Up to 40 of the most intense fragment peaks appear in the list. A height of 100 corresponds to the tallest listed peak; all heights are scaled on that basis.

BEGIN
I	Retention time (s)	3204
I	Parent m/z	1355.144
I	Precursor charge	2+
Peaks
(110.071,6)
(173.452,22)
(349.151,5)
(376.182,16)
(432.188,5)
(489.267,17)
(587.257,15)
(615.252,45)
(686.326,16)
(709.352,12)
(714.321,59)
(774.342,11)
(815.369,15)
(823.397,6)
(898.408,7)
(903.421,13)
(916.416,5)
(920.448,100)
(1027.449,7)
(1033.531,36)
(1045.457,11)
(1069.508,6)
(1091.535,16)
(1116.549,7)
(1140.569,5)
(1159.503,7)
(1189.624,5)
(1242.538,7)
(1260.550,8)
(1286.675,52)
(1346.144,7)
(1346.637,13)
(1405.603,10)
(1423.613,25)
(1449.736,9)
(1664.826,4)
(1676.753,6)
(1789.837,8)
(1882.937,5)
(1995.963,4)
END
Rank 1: ANYEHVTTENTYPGVLPNGYLNDK [99%]
Monoisotopic mass: 2708.2718 Da | Share of listed intensity explained: 90% | Bonds covered: 17 of 23 | Protein match: Porin (SMUL_3013, A0AA86DZD5) | Taxon: Sulfurospirillum multivorans | Measured neutral mass: 2708.273 Da | Stretches of unproven order: A1-Y3, G14-V15, G19-Y20, N22-K24
Peaks accounted for: 376.182 = y3 | 489.267 = y4 | 709.352 = y6 | 823.397 = y7 | 920.448 = y8 | 1033.531 = y9 | 1189.624 = y11 | 1286.675 = y12 | 1449.736 = y13 | 1664.826 = y15 | 1995.963 = y18 | 1116.549 = y20^2 | 349.151 = b3 | 615.252 = b5 | 714.321 = b6 | 815.369 = b7 | 916.416 = b8 | 1045.457 = b9 | 1159.503 = b10 | 1260.550 = b11 | 1423.613 = b12 | 1676.753 = b15 | 1789.837 = b16 | 903.421 = y8-NH3 | 898.408 = b8-H2O | 1027.449 = b9-H2O | 1242.538 = b11-H2O | 1405.603 = b12-H2O | 587.257 = a5 | 686.326 = a6 | 1346.144 = precursor-H2O^2 | 1346.637 = precursor-NH3^2 | 432.188 = PNGY internal | 110.071 = imm H

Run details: The study's record names Sulfurospirillum multivorans and Sulfurospirillum cavolei NBRC 109482. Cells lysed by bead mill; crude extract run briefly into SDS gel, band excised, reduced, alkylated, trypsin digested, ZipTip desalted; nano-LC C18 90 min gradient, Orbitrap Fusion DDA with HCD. Sample details: material: cells; extract: crude extract, short SDS gel cleanup. The sample was digested using trypsin. Acquisition: HCD on Orbitrap Fusion.